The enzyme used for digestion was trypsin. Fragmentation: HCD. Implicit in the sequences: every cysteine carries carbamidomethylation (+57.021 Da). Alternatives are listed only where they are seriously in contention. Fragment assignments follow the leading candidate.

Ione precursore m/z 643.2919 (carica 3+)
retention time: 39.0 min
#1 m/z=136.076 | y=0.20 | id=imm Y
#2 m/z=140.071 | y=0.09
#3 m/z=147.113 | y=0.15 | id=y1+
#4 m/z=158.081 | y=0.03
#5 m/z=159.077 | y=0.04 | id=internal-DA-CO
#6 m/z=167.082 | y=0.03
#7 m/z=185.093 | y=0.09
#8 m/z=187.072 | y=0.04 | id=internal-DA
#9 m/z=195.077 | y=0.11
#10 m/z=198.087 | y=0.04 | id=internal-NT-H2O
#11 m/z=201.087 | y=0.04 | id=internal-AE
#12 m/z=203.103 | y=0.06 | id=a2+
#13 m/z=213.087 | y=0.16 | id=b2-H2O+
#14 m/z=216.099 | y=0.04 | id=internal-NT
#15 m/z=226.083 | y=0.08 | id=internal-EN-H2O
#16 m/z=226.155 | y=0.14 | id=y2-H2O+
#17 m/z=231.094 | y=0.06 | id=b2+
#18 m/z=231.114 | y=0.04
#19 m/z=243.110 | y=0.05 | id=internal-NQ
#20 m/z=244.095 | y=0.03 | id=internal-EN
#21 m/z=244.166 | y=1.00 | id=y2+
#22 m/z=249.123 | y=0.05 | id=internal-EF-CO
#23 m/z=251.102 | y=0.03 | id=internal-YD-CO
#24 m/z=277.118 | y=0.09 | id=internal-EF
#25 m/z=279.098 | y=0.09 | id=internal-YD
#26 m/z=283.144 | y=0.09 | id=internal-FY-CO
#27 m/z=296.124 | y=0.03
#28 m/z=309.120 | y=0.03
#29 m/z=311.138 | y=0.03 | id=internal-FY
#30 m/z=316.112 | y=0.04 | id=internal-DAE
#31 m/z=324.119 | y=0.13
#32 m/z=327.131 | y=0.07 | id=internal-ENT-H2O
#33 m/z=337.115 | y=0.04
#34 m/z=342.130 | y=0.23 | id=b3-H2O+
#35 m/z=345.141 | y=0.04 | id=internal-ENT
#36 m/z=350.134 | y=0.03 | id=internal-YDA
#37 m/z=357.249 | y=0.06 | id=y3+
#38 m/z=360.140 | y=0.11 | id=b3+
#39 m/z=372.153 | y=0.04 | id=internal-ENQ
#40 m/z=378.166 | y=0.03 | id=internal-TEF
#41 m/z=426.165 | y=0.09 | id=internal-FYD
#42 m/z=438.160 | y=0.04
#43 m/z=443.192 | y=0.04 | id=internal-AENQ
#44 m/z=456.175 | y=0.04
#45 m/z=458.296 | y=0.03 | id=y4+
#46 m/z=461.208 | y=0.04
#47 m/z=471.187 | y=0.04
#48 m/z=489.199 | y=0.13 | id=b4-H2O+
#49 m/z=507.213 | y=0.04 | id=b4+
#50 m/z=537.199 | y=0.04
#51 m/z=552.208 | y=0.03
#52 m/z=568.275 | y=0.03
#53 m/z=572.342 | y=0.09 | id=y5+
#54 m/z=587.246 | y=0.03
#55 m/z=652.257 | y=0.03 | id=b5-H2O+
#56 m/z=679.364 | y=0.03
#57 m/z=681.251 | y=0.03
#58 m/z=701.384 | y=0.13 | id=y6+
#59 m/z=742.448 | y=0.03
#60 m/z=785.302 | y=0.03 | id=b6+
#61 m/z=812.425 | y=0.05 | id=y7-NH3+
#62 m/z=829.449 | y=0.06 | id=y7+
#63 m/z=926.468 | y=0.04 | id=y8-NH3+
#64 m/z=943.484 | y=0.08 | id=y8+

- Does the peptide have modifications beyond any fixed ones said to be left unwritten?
  None to report.

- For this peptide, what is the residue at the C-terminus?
  Lysine [K].

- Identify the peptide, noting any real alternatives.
  ETEFYDAENQENTIPK (prob. 0.99)